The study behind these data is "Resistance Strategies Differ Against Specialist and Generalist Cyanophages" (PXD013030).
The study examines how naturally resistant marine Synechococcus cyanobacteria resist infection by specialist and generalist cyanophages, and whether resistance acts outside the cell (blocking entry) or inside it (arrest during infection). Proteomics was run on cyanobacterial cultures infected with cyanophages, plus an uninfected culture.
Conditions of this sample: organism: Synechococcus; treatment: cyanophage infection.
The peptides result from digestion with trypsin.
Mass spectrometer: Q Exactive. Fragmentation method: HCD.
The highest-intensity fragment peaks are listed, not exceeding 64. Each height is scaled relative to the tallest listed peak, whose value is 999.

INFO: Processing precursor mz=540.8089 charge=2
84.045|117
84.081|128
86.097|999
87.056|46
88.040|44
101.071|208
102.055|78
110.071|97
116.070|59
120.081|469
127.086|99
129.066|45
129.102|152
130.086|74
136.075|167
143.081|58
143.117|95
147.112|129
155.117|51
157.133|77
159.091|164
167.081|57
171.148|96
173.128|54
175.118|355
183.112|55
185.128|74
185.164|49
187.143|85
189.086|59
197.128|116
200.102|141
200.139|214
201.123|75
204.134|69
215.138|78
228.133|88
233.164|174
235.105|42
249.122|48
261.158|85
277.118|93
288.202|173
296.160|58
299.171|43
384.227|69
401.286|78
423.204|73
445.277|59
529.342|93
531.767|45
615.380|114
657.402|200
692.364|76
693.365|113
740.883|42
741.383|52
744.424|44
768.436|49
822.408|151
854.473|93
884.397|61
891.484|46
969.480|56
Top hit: [Gln->pyro-Glu]-QIAQQQLLR (very high)
Modifications: cyclisation to pyroglutamate on the N-terminus; Elemental formula: C47H81N15O14; Explained intensity: 34%; Bond coverage: 6 of 8; Neutral mass: 1079.603 Da; Residues the ladder does not order: Q1-A3
Peaks accounted for: a1+ = 84.05; immonium L/I = 86.10; immonium Q = 101.07; y1+ = 175.12; a2+ = 197.13; y2+ = 288.20; b3+ = 296.16; y3+ = 401.29; y4+ = 529.34; y5+ = 657.40; y6-NH3+ = 768.44